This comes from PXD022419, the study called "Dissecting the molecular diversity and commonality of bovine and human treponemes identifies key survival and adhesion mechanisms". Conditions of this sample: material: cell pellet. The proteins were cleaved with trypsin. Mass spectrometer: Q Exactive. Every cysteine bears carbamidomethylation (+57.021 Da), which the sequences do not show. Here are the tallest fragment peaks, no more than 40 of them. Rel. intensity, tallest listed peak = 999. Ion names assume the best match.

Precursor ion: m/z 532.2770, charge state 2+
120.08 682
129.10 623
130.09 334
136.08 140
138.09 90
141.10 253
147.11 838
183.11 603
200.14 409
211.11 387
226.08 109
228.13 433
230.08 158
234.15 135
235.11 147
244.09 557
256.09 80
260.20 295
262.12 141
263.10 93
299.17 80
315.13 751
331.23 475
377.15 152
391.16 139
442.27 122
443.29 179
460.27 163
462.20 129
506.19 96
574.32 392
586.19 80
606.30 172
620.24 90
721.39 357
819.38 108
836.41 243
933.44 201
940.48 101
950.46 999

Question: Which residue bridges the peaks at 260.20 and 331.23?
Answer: Observed difference: 71.03. Matching residue: alanine (A). Residue mass: 71.04.

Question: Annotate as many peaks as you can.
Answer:
mz,ion
147.11,y1
260.20,y2
331.23,y3
460.27,y4
574.32,y5
721.39,y6
836.41,y7
950.46,y8
228.13,b2
129.10,y1-H2O
130.09,y1-NH3
442.27,y4-H2O
819.38,y7-NH3
933.44,y8-NH3
211.11,b2-NH3
200.14,a2
226.08,internal NE-H2O
230.08,internal ND
235.11,internal DF-CO
244.09,internal NE
262.12,internal FN
263.10,internal DF
315.13,internal NEA
377.15,internal NDF
391.16,internal FNE
462.20,internal FNEA
506.19,internal DFNE
120.08,imm. F

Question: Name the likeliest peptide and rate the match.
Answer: INDFNEALK (99%)

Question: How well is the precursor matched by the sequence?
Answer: The expected m/z is 532.2746, making the error +4.6 ppm.